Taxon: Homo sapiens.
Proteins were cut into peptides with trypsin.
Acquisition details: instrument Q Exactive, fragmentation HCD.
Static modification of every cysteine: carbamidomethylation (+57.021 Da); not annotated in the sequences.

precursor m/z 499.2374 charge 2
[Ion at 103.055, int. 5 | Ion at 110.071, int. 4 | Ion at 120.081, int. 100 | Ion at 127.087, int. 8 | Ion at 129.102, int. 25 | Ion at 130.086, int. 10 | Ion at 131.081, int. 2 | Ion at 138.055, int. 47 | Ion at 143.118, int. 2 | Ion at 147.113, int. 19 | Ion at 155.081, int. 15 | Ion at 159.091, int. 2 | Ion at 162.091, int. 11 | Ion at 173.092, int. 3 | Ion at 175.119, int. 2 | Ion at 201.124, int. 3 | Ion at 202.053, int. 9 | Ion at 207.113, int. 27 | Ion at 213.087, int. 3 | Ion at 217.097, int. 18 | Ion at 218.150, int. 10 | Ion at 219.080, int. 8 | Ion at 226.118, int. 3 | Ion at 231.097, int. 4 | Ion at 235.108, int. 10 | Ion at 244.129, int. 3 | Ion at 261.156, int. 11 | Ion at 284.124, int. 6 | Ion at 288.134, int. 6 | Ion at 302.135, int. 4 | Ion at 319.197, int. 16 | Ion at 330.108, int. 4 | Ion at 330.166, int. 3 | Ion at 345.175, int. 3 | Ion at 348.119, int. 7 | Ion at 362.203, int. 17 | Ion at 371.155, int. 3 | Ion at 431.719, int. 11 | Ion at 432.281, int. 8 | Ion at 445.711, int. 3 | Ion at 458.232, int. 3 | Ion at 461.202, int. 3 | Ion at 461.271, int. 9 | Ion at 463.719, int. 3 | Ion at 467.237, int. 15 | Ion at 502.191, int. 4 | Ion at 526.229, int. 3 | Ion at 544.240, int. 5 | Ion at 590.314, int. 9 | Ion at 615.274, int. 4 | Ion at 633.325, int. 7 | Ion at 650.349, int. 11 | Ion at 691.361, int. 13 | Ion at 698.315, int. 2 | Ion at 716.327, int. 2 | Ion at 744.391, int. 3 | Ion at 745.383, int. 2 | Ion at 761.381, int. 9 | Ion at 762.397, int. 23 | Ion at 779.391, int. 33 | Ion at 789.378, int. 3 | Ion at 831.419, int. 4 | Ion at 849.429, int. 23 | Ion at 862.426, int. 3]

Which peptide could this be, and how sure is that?
#1 AM[+15.9949]EW[+31.9898]ITAK	probable, 90%

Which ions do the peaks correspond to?
y1-H2O = 129.102, y1-NH3 = 130.086, y1 = 147.113, b2-CH4SO = 155.081, immonium W = 159.091, y2-NH3 = 201.124, y2 = 218.150, b2 = 219.080, b3-CH4SO = 284.124, y3 = 319.197, b3-H2O = 330.108, b3 = 348.119, y7-CH4SO^2 = 431.719, y4 = 432.281, int EW[+31.9898]I = 461.202, y7^2 = 463.719, prec-CH4SO^2 = 467.237, b4-CH4SO = 502.191, b5-CH4SO = 615.274, y5-NH3 = 633.325, y5 = 650.349, b6-CH4SO = 716.327, y6-H2O = 761.381, y6 = 779.391, y7-CH4SO = 862.426

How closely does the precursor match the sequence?
Expected m/z 499.2366; deviation +1.6 ppm.

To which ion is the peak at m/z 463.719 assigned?
At m/z 463.719: y7^2, corresponding to the last 7 residues (MEWITAK), charge 2+.